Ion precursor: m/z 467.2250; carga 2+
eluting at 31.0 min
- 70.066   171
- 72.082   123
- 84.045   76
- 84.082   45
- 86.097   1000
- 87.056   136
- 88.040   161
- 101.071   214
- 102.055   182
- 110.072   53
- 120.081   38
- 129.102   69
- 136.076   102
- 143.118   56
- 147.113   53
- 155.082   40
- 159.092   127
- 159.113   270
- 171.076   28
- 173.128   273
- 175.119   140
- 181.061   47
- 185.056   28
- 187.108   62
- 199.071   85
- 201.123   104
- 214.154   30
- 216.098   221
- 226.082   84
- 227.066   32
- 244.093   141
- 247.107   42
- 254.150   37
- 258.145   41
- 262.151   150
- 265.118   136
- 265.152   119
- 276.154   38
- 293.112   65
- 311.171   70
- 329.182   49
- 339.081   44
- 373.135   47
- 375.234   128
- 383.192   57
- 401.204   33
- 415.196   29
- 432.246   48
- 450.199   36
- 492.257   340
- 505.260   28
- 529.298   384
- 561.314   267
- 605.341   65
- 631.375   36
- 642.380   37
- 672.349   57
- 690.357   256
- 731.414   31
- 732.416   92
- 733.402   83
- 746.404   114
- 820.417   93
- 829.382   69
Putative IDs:
#1 NEEWLSR 99%
Chemical formula: C40H60N12O14; Share of listed intensity explained: 42%; Bond coverage: 5 of 6; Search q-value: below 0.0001; Protein match: Amino acid/amide ABC transporter membrane protein 2, HAAT family (Pden_3928, A1B900); Residues the ladder does not order: N1-E2
Peak identities: imm. L/I = 86.097, y4 = 561.314, y5 = 690.357, a2 = 216.098, imm. E = 102.055, y2 = 262.151, b2 = 244.093, y1 = 175.119, a1 = 87.056, y3 = 375.234, imm. W = 159.092, b2-H2O = 226.082, imm. E-H2O = 84.045, y5-H2O = 672.349, b3 = 373.135, b2-NH3 = 227.066

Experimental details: The sample was sourced from Paracoccus denitrificans SD1. Recorded for this sample: material: cells. Digest: trypsin. Spectra were recorded on Orbitrap Exploris 480 using HCD fragmentation.